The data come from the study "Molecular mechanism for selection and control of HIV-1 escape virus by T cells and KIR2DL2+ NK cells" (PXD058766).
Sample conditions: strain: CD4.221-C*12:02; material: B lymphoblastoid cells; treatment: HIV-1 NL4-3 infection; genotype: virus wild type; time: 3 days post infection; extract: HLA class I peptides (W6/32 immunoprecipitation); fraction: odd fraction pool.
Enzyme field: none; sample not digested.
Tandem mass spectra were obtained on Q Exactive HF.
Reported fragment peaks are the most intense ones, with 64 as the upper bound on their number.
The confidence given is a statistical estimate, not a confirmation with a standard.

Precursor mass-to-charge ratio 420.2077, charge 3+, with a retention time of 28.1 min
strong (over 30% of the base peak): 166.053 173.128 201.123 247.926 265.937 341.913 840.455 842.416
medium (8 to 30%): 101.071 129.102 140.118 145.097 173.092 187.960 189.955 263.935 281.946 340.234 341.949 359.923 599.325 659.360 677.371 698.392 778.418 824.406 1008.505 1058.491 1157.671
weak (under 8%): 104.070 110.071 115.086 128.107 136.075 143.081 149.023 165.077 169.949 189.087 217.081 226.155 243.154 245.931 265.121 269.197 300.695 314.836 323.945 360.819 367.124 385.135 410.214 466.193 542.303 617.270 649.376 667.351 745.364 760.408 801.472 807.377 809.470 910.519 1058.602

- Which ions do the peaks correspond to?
  166.053 is y1 | 265.121 is y2 | 617.270 is y5 | 745.364 is y6 | 842.416 is y7 | 1058.491 is y9 | 201.123 is b2 | 778.418 is y7-CH4SO | 824.406 is y7-H2O | 173.128 is a2 | 677.371 is int. PKNHTV | 110.071 is immonium H

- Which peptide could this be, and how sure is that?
  1. TVTDPKNHTVM(+15.99) - 99%

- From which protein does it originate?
  Myotubularin-related protein 12 (MTMR12, Q9C0I1, Homo sapiens), residues 194 to 204.

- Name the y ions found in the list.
  y1, y2, y5, y6, y7 and y9.

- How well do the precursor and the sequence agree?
  Calculation gives m/z 420.2081, hence an error of -0.8 ppm.